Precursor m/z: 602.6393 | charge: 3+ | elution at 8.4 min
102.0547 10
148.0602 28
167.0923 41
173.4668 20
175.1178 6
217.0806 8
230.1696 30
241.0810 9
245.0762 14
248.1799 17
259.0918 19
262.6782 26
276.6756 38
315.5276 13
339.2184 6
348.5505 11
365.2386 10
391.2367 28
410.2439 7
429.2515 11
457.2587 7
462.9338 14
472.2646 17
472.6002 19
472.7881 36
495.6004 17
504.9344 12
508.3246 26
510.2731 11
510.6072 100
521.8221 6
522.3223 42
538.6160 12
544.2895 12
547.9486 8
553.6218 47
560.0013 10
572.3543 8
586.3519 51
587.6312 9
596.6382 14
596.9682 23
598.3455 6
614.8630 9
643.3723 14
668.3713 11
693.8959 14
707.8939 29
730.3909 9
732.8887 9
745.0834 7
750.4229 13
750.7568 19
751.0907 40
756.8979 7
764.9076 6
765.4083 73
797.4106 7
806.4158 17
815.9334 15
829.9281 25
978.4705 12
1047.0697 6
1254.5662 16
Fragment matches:
immonium E	102.05
y_1	148.06
tag ion	230.17
y_2-H2O	259.09
b_3^2+	472.79
b_4^2+	522.32
b_5^2+	586.35
precursor-H2O^3+	596.64
precursor-NH3^3+	596.97
b_6^2+	614.86
b_7^2+	643.37
b_8^2+	707.89
b_9-NH3^2+	756.90
b_9^2+	765.41
b_10^2+	829.93
Top candidate: [+229.1629]-H[+57.0215]K[+229.1629]YVQGGEDEE, 75%
Precursor neutral mass: 1804.896 Da

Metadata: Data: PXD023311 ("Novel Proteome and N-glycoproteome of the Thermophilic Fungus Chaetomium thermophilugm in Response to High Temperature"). The sample comes from Thermochaetoides thermophila. Mycelium ground in liquid nitrogen, phenol extraction, trypsin digestion, TMT-10plex labelling, high-pH reversed-phase fractionation; HILIC glycopeptide enrichment with PNGase F deglycosylation; nanoLC-MS/MS data-dependent acquisition on Orbitrap. The proteins were cleaved with trypsin. Spectra from Q Exactive Plus, fragmentation method HCD.